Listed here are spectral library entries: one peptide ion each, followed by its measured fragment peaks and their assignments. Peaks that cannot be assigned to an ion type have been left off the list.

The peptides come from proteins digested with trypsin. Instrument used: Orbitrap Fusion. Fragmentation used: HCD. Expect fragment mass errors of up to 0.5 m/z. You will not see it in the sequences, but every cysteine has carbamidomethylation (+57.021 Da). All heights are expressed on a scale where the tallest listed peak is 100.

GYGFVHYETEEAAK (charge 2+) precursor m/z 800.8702
• 129.06 -> 44 y1-H2O
• 147.06 -> 32 y1
• 218.14 -> 29 y2
• 278.03 -> 30 b3
• 397.12 -> 37 a4
• 425.07 -> 23 b4
• 539.17 -> 46 y9 2+
• 588.77 -> 19 y10 2+
• 648.24 -> 20 y6
• 661.31 -> 44 b6
• 690.77 -> 26 y12 2+
• 777.32 -> 21 y7
• 791.77 -> 27 parent-H2O 2+
• 824.31 -> 21 b7
• 940.35 -> 69 y8
• 941.37 -> 23 y8 M+1
• 1077.39 -> 100 y9
• 1078.42 -> 64 y9 M+1
• 1176.50 -> 25 y10
• 1383.41 -> 20 b12
• 1384.48 -> 19 b12 M+1
Confidence in the match: 99%